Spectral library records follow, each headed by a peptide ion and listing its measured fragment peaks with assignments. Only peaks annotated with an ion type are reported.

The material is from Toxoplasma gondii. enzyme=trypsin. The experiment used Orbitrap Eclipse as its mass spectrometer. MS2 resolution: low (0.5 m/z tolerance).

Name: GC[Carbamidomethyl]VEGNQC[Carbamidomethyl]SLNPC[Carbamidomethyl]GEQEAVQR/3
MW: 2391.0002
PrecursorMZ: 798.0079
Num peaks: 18
175.1 13 y_1+
218.0 22 b_2+
303.3 16 y_2+
473.3 19 y_4+
587.5 100 y_10++
602.5 18 y_5+
644.6 14 y_11++
728.3 10 b_7-NH3+
730.4 23 y_6+
731.5 13 y_6+ 13C
745.4 14 b_7+
859.4 11 y_7+
916.6 54 y_8+
917.5 24 y_8+ 13C
1076.6 20 y_9+
1077.6 10 y_9+ 13C
1173.7 53 y_10+
1174.7 40 y_10+ 13C
Confidence in the match: 0.99

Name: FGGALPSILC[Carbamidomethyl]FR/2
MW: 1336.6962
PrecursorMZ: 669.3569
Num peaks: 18
175.1 5 y_1+
205.1 4 b_2+
262.2 22 b_3+
304.2 4 y_2-H2O+
305.2 13 a_4+ or y_2-NH3+
333.2 21 b_4+
418.2 18 a_5+
446.5 12 b_5+
482.4 3 y_3+
595.3 12 y_4+
596.4 5 y_4+ 13C
708.4 7 y_5+
795.5 11 y_6+
874.6 3 y_7-H2O+
875.6 4 y_7-NH3+
892.5 100 y_7+
893.6 55 y_7+ 13C
1005.7 8 y_8+
Confidence in the match: 0.99

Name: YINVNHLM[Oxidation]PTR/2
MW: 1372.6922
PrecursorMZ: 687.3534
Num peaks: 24
110.0 13 imm(H)
175.2 31 y_1+
249.3 100 a_2+
277.2 40 b_2+
356.2 14 y_3-NH3+
373.2 49 y_3+ or b_3-H2O+
391.2 75 b_3+
462.2 14 a_4+
492.4 13 y_8++ or b_8-H2O++
520.3 31 y_4+
549.5 73 y_9++
606.1 30 y_10++
633.4 42 y_5+
678.7 44 p-H2O++
713.4 19 a_6+
741.5 24 b_6+
770.6 51 y_6+
854.6 19 b_7+
884.6 70 y_7+
885.5 31 y_7+ 13C
966.5 12 y_8-NH3+
983.5 13 y_8+ or b_8-H2O+
1001.6 26 b_8+
1097.7 43 y_9+
Confidence in the match: 0.99

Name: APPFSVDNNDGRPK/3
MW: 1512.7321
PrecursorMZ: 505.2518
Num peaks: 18
120.1 11 imm(F)
129.1 20 y_1-H2O+
141.2 34 a_2+
147.1 28 y_1+
169.0 21 b_2+
229.1 19 y_4++
395.2 12 b_4-H2O+
449.3 38 y_12+++ or y_8-H2O++
457.3 21 y_4+
482.0 52 y_13+++
551.4 13 y_10++
572.3 25 y_5+
624.7 19 y_11++
673.6 100 y_12++
684.4 12 b_13++
915.5 19 y_8+
1101.7 33 y_10+
1102.7 13 y_10+ 13C
Confidence in the match: 0.99

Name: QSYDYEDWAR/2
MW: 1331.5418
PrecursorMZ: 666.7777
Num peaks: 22
136.1 58 imm(Y)
159.2 9 imm(W)
198.1 15 b_2-H2O+
216.1 11 b_2+
246.2 7 y_2+
362.2 7 b_3-NH3+
432.3 30 y_3+
477.3 9 b_4-NH3+
547.4 22 y_4+
548.3 10 y_4+ 13C
640.4 12 b_5-NH3+
658.0 100 p-H2O++
676.4 39 y_5+
677.4 7 y_5+ 13C
839.5 42 y_6+
840.5 20 y_6+ 13C
883.3 7 b_7-H2O+
954.5 30 y_7+
955.5 12 y_7+ 13C
1117.6 18 y_8+
1118.6 14 y_8+ 13C
1204.7 8 y_9+
Confidence in the match: 0.99

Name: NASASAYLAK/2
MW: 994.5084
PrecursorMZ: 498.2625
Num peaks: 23
86.1 31 imm(L/I)
129.1 52 y_1-H2O+
136.1 13 imm(Y)
147.1 20 y_1+
158.1 100 a_2+
169.0 9 b_2-NH3+
186.1 58 b_2+
218.2 23 y_2+
255.1 14 b_3-H2O+
273.2 9 b_3+
331.3 23 y_3+
489.5 16 p-H2O++
494.4 18 y_4+
565.4 18 y_5+
566.4 8 y_5+ 13C
652.5 43 y_6+
653.5 15 y_6+ 13C
723.5 34 y_7+
724.5 16 y_7+ 13C
792.5 9 y_8-H2O+
810.6 91 y_8+
811.5 48 y_8+ 13C
881.7 8 y_9+
Confidence in the match: 0.99